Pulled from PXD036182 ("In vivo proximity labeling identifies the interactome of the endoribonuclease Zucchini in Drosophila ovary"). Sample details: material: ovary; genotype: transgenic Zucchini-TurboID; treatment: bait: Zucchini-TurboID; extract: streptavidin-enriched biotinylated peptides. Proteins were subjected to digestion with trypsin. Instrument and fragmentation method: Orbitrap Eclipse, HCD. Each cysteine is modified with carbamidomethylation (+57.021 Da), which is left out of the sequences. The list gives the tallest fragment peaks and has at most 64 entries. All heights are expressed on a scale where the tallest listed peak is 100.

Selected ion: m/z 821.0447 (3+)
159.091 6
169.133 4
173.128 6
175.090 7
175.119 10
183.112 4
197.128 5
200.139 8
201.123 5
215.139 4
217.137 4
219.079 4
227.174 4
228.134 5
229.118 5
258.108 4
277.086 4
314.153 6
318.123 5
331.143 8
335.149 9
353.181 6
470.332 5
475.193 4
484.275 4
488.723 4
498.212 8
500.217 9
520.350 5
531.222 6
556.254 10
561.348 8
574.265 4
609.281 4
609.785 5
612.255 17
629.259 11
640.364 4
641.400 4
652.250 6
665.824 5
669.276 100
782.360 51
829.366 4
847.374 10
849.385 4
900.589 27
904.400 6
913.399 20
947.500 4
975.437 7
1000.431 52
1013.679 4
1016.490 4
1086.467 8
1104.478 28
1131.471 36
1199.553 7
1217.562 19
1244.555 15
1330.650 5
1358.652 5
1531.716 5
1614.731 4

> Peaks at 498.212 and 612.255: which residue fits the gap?
Observed difference: 114.043. Matching residue: asparagine (N). Residue mass: 114.043.

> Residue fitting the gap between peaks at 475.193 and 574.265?
Delta = 99.072; match: valine (V) (residue mass 99.068).

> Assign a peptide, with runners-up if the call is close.
1. AMQGSVCIGAELLMSMLGNYCR (confident, 99%)

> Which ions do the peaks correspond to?
175.090 = a(2)+; 175.119 = y(1)+; 219.079 = internal MS; 227.174 = internal LL; 258.108 = internal GAE; 318.123 = y(2)-NH3+; 331.143 = b(3)+; 335.149 = y(2)+; 475.193 = b(5)+; 498.212 = y(3)+; 556.254 = b(6)-H2O+; 574.265 = b(6)+; 612.255 = y(4)+; 652.250 = y(5)-NH3+; 669.276 = y(5)+; 782.360 = y(6)+; 829.366 = b(8)-H2O+; 847.374 = b(8)+; 904.400 = b(9)+; 913.399 = y(7)+; 975.437 = b(10)+; 1000.431 = y(8)+; 1086.467 = b(11)-H2O+; 1104.478 = b(11)+; 1131.471 = y(9)+; 1199.553 = b(12)-H2O+; 1217.562 = b(12)+; 1244.555 = y(10)+; 1330.650 = b(13)+; 1614.731 = y(14)+

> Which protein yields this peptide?
Guanine nucleotide-binding protein-like 3 homolog (Ns1, Q8MT06), residues 239 to 260.